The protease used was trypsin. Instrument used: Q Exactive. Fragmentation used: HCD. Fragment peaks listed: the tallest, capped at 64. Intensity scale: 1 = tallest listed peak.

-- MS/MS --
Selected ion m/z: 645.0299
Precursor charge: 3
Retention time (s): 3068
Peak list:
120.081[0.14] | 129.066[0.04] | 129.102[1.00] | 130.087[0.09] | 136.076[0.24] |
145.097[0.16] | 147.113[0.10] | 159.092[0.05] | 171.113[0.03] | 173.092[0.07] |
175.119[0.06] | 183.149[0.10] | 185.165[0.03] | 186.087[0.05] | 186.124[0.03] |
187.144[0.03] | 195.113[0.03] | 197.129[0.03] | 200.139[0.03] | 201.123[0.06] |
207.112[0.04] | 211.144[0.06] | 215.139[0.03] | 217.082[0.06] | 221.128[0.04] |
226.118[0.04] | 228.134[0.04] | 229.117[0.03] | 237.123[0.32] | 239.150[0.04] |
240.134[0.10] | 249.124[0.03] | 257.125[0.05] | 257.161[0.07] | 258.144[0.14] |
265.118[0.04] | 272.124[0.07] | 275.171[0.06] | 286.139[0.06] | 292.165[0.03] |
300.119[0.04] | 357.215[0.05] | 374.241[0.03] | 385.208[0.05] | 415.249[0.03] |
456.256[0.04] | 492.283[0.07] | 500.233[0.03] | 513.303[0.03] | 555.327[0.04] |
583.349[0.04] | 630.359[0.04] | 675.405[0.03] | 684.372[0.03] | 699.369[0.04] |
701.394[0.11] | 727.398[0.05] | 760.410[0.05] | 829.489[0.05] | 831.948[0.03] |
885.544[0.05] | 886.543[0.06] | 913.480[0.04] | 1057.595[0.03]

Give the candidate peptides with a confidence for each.
* TYKVGDIVDIKANAAVQK [99%]

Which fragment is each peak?
147.113 is y1, 275.171 is y2, 374.241 is y3, 630.359 is y6, 701.394 is y7, 829.489 is y8, 415.249 is y8 2+, 1057.595 is y10, 265.118 is b2, 492.283 is b4, 129.102 is y1-H2O, 130.087 is y1-NH3, 257.161 is y2-H2O, 258.144 is y2-NH3, 357.215 is y3-NH3, 684.372 is y7-NH3, 237.123 is a2, 257.125 is int(ANA), 272.124 is int(VGD), 286.139 is int(GDI), 385.208 is int(VGDI), 136.076 is imm. Y

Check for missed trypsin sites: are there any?
No cut occurred after K3 and K11, so the count is 2.

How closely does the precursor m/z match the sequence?
The m/z should be 645.0300 in theory, so the error is -0.1 ppm.

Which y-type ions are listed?
y1, y2, y3, y6, y7, y8 and y10.